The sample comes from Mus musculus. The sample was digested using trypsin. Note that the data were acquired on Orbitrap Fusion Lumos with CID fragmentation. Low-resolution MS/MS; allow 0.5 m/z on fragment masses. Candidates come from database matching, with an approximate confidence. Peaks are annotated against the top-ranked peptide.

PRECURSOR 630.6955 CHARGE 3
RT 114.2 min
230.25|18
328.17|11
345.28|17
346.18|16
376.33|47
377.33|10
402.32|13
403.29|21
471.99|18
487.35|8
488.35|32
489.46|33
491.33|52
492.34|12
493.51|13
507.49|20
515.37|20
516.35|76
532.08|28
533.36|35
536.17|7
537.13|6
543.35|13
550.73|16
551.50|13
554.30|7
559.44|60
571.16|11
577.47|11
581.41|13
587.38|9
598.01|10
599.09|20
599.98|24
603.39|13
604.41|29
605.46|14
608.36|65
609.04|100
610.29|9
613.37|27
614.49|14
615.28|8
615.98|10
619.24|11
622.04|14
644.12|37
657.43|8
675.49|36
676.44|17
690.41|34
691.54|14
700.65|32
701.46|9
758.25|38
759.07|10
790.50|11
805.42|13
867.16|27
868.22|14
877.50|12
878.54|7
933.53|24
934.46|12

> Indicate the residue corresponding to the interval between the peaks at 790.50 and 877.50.
That is a gap of 87.00, so it matches serine (S) (residue mass 87.03).

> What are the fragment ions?
376.33 is y1; 491.33 is y2; 604.41 is y3; 675.49 is y4; 790.50 is y5; 877.50 is y6; 532.08 is y8^2+; 515.37 is b2; 471.99 is b6^2+; 507.49 is b7^2+; 608.36 is b9^2+; 644.12 is b10^2+; 700.65 is b11^2+; 758.25 is b12^2+; 587.38 is y3-17; 657.43 is y4-18; 487.35 is a2; 377.33 is y1 isotope; 492.34 is y2 isotope; 605.46 is y3 isotope; 676.44 is y4 isotope; 878.54 is y6 isotope

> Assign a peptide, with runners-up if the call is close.
[TMT6plex]-RELISNASDALDK[TMT6plex]
Estimated confidence: 99%

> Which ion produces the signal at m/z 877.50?
It is y6 at m/z 877.50: the last 6 residues (SDALDK), charge 1+.

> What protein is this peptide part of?
Heat shock protein HSP 90-beta (Hsp90ab1, P11499), residues 41 to 53 (not unique: other genes encoding it, 1).